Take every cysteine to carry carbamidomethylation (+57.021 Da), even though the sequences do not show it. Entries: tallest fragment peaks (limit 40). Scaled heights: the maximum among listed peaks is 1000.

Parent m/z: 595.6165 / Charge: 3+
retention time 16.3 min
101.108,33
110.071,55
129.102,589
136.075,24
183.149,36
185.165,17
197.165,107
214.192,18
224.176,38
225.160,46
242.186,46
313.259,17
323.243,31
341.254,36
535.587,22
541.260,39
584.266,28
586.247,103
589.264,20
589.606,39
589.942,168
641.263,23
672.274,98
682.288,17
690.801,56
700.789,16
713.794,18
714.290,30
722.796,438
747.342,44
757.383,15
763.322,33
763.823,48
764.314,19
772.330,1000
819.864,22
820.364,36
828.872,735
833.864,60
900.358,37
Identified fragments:
a1	101.108
Y immonium	136.075
a2	214.192
b2-18	224.176
b2-17	225.160
b2	242.186
a3	313.259
b3-18	323.243
b3	341.254
y9^2	586.247
parent-18^3	589.606
parent-17^3	589.942
y11^2	672.274
y12-18^2	713.794
y12-17^2	714.290
y12^2	722.796
y13-18^2	763.322
y13-17^2	763.823
y13^2	772.330
y14-18^2	819.864
y14-17^2	820.364
y14^2	828.872
y7	900.358
Interpretation: KLVTGDRN[Deamidated]NSSCRNY (leaning) or KLVTGDRNNSSCRN[Deamidated]Y (doubtful)
Taxon: Homo sapiens | Observed mass: 1783.828 Da

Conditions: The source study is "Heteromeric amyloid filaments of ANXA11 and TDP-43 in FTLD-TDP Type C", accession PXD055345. Species of origin: Homo sapiens. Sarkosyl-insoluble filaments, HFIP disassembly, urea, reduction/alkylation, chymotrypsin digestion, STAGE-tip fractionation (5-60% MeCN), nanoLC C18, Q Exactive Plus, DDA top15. Proteolysis was carried out with chymotrypsin. Run on Q Exactive Plus, fragmented with HCD.